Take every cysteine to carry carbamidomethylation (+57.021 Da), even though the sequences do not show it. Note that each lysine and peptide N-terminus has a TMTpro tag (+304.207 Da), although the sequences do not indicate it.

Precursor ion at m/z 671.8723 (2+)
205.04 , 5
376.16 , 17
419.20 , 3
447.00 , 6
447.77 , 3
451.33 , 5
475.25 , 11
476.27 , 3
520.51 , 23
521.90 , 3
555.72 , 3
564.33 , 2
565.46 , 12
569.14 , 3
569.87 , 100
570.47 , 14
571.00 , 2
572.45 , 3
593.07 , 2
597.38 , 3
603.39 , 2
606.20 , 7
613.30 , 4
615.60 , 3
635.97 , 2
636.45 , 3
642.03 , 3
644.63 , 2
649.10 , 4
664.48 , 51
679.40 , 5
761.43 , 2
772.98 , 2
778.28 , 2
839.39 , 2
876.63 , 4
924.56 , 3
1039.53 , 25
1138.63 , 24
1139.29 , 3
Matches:
  FIVPYDVW - 99%
PTMs: only the fixed ones; Calculated mass: 1341.7294 Da; Matched intensity: 37%; Cleavages seen: 6 of 7; Species: Mus musculus; Neutral mass: 1341.730 Da; Residues the ladder does not order: F1-I2
Annotated peaks:
205.04 , 5 y1
376.16 , 17 ?
419.20 , 3 y3
447.00 , 6 ?
447.77 , 3 ?
451.33 , 5 ?
475.25 , 11 ?
476.27 , 3 ?
520.51 , 23 ?
521.90 , 3 ?
555.72 , 3 ?
564.33 , 2 y4-18
565.46 , 12 b2
569.14 , 3 ?
569.87 , 100 ?
570.47 , 14 ?
571.00 , 2 ?
572.45 , 3 ?
593.07 , 2 ?
597.38 , 3 ?
603.39 , 2 ?
606.20 , 7 ?
613.30 , 4 ?
615.60 , 3 ?
635.97 , 2 ?
636.45 , 3 a3
642.03 , 3 ?
644.63 , 2 ?
649.10 , 4 ?
664.48 , 51 b3
679.40 , 5 y5
761.43 , 2 b4
772.98 , 2 ?
778.28 , 2 y6
839.39 , 2 ?
876.63 , 4 ?
924.56 , 3 b5
1039.53 , 25 b6
1138.63 , 24 b7
1139.29 , 3 ?

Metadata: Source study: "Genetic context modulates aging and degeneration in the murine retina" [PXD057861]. Origin (species): Mus musculus. Recorded for this sample: material: retina; mixed conditions: nine mouse strains at 4, 12 and 18 months, both sexes, plus pooled carrier channel. Proteins were proteolysed with trypsin. Precursors were fragmented using CID; instrument: Orbitrap Eclipse. Fragment tolerance: 0.5 m/z.